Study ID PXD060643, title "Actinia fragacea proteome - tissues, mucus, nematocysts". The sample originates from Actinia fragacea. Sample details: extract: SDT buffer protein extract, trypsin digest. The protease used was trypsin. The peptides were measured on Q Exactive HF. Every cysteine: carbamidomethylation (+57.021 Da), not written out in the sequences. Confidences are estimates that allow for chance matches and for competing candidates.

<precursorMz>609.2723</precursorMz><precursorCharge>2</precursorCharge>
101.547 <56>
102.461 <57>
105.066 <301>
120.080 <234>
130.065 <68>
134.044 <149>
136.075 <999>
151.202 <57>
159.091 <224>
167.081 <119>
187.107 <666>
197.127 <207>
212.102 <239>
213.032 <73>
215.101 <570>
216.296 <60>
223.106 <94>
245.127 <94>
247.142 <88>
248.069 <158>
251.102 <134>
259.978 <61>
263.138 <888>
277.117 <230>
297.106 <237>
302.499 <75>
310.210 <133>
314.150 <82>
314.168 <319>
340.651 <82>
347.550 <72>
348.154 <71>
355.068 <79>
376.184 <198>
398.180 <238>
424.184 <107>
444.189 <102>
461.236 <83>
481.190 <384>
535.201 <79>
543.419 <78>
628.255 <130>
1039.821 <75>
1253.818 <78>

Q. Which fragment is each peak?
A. 134.044 = y1; 297.106 = y2; 481.190 = y4; 628.255 = y5; 215.101 = b2; 314.168 = b3; 461.236 = b4; 187.107 = a2; 223.106 = int SY-CO; 245.127 = int FP; 247.142 = int VF; 251.102 = int SY; 277.117 = int FE; 348.154 = int PSY; 376.184 = int VFE; 424.184 = int FEF; 120.080 = Imm-F; 136.075 = Imm-Y

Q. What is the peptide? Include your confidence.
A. DVVFEFPSYD (very strong)

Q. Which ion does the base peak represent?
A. m/z 136.075 is labelled Imm-Y, which refers to the immonium ion of tyrosine.

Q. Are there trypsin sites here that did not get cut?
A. No missed cleavages.

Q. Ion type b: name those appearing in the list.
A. b2, b3 and b4.